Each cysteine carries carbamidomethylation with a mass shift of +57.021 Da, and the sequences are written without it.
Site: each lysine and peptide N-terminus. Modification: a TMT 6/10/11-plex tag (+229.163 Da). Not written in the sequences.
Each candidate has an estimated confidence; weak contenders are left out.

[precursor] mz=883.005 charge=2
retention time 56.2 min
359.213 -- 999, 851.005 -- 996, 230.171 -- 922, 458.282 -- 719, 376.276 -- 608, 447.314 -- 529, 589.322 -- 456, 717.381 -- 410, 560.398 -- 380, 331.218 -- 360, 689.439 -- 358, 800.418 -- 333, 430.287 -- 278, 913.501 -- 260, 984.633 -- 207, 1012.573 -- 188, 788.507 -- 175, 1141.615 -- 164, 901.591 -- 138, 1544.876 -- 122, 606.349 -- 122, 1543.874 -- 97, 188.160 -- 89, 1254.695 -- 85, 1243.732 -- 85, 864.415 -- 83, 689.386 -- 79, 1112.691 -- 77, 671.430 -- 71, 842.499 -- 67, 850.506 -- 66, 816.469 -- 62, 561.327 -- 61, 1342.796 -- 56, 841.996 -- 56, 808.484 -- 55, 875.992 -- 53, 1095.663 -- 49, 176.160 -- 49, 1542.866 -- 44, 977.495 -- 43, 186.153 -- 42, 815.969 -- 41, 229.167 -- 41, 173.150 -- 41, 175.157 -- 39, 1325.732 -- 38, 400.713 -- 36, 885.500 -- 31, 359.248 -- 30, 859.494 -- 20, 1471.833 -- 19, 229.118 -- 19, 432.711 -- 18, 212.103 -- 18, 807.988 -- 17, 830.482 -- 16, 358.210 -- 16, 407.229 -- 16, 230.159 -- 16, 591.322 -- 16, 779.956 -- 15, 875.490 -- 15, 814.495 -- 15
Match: EVMQM[Oxidation]LVELAK 99%
Formula: C72[13C]8H139N15[15N]2O22S2
Theoretical neutral mass: 1763.9931 Da
Share of listed intensity explained: 87%
Bond coverage: 10 of 10
Fragment annotation:
ion	m/z
VE internal	229.118
whole tag	230.171
a1	331.218
b1	359.213
y1-NH3	359.248
y1	376.276
a2	430.287
y2	447.314
b2	458.282
y3	560.398
a3	561.327
b3	589.322
y4-H2O	671.430
a4	689.386
y4	689.439
b4	717.381
y5	788.507
b5-CH4SO	800.418
parent-CH4SO²⁺	851.005
b5	864.415
y6	901.591
b6-CH4SO	913.501
b6	977.495
y7-CH4SO	984.633
b7-CH4SO	1012.573
y8-CH4SO	1112.691
b8-CH4SO	1141.615
y9-CH4SO	1243.732
b9-CH4SO	1254.695
b10-CH4SO	1325.732
y10-CH4SO	1342.796

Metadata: The specimen is from Mus musculus. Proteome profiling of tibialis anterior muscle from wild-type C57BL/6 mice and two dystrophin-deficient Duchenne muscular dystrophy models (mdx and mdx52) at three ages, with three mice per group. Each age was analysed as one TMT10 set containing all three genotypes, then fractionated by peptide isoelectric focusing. Experimental condition: strain: C57BL/6 background; material: tibialis anterior muscle; health: mixed: healthy and Duchenne muscular dystrophy models; multiplexed genotypes: wild type, mdx, mdx52 (3 mice each); fraction: IEF fraction 47. Proteolysis was carried out with trypsin. Instrument: Q Exactive, HCD.